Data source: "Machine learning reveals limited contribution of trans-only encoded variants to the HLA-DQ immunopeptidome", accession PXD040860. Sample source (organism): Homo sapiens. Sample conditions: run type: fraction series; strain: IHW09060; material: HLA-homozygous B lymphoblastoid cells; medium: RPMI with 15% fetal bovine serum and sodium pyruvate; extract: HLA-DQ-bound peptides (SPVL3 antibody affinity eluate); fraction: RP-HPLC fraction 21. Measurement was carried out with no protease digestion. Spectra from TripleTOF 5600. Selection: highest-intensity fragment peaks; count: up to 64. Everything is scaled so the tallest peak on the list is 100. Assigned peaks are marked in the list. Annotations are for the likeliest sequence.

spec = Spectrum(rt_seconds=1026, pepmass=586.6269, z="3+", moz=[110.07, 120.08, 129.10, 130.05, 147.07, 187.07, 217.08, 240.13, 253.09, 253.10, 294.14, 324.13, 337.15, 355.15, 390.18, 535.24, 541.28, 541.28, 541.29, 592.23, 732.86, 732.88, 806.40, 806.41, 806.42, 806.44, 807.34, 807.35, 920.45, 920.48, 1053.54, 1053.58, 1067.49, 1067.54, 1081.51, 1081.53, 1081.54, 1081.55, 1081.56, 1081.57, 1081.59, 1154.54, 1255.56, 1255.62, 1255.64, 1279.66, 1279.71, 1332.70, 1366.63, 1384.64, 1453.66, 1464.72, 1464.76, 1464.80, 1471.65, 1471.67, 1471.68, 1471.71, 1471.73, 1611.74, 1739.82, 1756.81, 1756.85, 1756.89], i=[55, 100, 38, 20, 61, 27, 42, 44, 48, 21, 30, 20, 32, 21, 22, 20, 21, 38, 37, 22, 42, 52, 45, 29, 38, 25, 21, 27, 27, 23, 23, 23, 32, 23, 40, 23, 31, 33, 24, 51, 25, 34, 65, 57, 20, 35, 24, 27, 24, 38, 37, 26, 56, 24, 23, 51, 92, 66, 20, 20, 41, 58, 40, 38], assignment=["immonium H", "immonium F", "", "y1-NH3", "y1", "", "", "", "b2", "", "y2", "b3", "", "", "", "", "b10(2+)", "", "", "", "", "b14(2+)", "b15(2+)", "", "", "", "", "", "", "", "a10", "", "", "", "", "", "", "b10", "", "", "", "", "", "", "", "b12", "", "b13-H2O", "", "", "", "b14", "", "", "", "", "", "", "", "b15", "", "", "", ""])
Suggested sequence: HDAVLRFNGAPTANFQ (fairly confident, 90%)
Precursor mass error: -3.2 ppm
Share of listed intensity explained: 27%
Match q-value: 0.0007
From protein: Beta-galactoside alpha-2,6-sialyltransferase 1 (ST6GAL1, P15907)
Protein positions: 205-220
Organism: Homo sapiens
Order not shown by the fragments: H1-D2, V4-A10, P11-T12, A13-N14